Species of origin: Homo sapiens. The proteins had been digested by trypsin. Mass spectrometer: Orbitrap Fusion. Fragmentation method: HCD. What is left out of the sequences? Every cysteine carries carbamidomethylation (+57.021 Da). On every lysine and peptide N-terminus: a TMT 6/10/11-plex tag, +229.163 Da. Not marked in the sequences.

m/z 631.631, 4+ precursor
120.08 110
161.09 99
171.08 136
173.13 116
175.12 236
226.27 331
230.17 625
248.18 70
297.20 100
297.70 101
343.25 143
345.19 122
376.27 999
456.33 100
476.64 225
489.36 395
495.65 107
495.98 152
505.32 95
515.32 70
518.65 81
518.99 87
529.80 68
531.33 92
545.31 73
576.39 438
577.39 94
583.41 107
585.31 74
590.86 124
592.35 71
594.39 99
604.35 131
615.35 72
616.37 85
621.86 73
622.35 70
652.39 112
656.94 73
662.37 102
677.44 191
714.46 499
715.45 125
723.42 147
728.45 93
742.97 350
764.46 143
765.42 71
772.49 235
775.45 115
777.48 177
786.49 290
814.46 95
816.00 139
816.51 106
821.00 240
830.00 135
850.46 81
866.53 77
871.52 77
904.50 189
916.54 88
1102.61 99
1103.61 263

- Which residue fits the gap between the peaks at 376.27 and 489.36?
  Taking the difference yields 113.09, in agreement with leucine or isoleucine (L/I), residue mass 113.08.

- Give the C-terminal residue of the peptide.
  Lysine, K.

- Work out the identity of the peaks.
  376.27 y1 +K; 489.36 y2 +I; 576.39 y3 +S; 677.44 y4 +T; 583.41 b6++; 656.94 b7++ +F; 714.46 b8++ +D; 476.64 b8+++; 742.97 b9++ +G; 495.65 b9+++; 786.49 b10++ +S; 830.00 b11++ +S; 616.37 b13+++ +TS; 777.48 b10-H2O++; 821.00 b11-H2O++; 871.52 b12-H2O++; 120.08 immonium F; 230.17 intact tag; 495.98 b9+++ 13C

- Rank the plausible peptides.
  KRPLIVFDGSSTSTSIK
Match confidence: secure

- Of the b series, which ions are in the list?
  b6, b7, b8, b9, b10, b11 and b13.

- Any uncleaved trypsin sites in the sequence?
  1 missed: after K1.

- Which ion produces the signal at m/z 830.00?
  The m/z 830.00 peak is b11++, meaning the first 11 residues (KRPLIVFDGSS), charge 2+.

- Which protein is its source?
  Ashwin (C2orf49, Q9BVC5), residues 98 to 114.